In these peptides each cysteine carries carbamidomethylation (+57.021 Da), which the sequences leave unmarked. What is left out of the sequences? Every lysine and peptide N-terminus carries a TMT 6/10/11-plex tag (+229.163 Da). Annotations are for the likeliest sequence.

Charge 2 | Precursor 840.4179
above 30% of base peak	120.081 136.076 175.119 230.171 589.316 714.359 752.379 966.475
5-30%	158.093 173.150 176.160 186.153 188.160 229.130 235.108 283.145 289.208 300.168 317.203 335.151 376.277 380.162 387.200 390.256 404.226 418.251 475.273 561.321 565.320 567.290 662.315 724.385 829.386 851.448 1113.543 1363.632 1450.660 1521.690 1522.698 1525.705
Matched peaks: cleaved tag at 230.17 | y(6) at 714.36 | b(7) at 966.48 | y(1) at 175.12 | Y immonium at 136.08 | b(4) at 589.32 | b(5) at 752.38 | F immonium at 120.08 | a(5) at 724.39 | b(1) at 317.20 | y(1)-NH3 at 158.09 | a(1) at 289.21 | y(2)-NH3 at 229.13 | b(6) at 851.45 | b(2) at 418.25 | b(8) at 1113.54 | a(4) at 561.32 | b(3) at 475.27 | y(7) at 829.39 | y(4) at 404.23 | y(5) at 567.29 | a(2) at 390.26 | y(3)-NH3 at 300.17 | b(10) at 1363.63 | y(4)-NH3 at 387.20
Putative IDs: {"STGNYVDFYSAAR": "secure"}
Modifications: only the fixed ones; Backbone bonds with an ion: 11 of 12

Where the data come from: Species sampled: Mus musculus. Sample conditions: material: spinal cord, Triton X-100 insoluble fraction; extract: 0.5% Triton X-100 insoluble fraction. Proteins were subjected to digestion with trypsin. For these measurements the instrument was Orbitrap Fusion Lumos.